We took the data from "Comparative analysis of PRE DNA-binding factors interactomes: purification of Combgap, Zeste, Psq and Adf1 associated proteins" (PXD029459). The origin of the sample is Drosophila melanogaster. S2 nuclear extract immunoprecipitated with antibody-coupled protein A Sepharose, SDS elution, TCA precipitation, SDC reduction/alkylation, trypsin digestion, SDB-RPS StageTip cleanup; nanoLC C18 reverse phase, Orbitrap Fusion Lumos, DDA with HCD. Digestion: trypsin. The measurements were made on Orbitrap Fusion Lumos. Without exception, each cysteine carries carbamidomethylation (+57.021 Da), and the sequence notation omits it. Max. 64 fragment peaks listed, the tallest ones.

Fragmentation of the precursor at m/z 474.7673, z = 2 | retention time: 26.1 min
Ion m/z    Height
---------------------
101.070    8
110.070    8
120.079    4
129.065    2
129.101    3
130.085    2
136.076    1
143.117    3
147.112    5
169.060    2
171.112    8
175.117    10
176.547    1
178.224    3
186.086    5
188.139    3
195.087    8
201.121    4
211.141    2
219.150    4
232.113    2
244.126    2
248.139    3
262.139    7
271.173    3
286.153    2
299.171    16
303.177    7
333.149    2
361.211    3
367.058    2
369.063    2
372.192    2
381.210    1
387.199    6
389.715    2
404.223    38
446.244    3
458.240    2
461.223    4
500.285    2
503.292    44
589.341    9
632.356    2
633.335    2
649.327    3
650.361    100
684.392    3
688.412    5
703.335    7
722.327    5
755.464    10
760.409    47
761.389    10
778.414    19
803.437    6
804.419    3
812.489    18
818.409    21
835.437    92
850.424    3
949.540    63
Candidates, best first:
  LGQFVTQR (near certain, 99%)
Precursor mass error: +1.2 ppm; Precursor neutral mass: 947.520 Da
Peaks accounted for:
650.361 → y5
835.437 → y7
760.409 → y6-H2O
503.292 → y4
404.223 → y3
818.409 → y7-NH3
778.414 → y6
299.171 → b3
175.117 → y1
761.389 → y6-NH3
101.070 → imm Q
171.112 → b2
303.177 → y2
387.199 → y3-NH3
186.086 → internal-GQ
201.121 → internal-VT
120.079 → imm F
143.117 → a2
446.244 → b4
271.173 → a3
633.335 → y5-NH3
286.153 → y2-NH3
632.356 → y5-H2O
389.715 → y6++